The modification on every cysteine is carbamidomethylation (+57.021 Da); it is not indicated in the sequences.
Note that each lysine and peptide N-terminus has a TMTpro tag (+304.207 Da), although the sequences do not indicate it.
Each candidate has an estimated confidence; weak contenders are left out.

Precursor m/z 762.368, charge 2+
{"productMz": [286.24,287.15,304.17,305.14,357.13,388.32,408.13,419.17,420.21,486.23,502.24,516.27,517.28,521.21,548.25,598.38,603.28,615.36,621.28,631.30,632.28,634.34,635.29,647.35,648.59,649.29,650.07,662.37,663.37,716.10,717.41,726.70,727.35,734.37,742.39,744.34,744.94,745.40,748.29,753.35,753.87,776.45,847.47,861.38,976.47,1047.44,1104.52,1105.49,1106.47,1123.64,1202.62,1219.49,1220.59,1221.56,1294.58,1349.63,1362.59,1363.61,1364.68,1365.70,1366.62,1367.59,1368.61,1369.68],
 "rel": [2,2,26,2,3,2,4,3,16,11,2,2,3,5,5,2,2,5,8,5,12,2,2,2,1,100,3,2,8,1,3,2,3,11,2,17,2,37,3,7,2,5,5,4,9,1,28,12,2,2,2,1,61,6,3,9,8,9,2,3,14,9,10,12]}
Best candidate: DGWLAEEDER, probability 99%
Modified residues: only the fixed ones
Elemental formula: C59[13C]7H99N15[15N]2O24
Theoretical neutral mass: 1522.7224 Da
Cleavages seen: 8 of 9
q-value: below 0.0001
From protein: ScoMcrA-like SRA domain-containing protein (KY5_3019c, A0A291Q969)
Organism: Streptomyces formicae
Precursor neutral mass: 1522.721 Da
Fragment assignments:
* 1220.59 = b8+
* 1104.52 = y9+
* 304.17 = y2+
* 420.21 = b1+
* 976.47 = b6+
* 1349.63 = b9+
* 663.37 = b3+
* 753.35 = prec-H2O++
* 1221.56 = b8+ M+1
* 548.25 = y4+
* 847.47 = b5+
* 776.45 = b4+
* 861.38 = y7+
* 748.29 = y6+
* 419.17 = y3+
* 1202.62 = b8-H2O+

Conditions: Sample from Streptomyces formicae. Recorded for this sample: material: whole-cell biomass; medium: SFM agar; time: 5 days growth. For digestion, trypsin was used. The measurements used Orbitrap Eclipse as the mass spectrometer and CID for fragmentation. Fragment masses are of low resolution, good to about 0.5 m/z.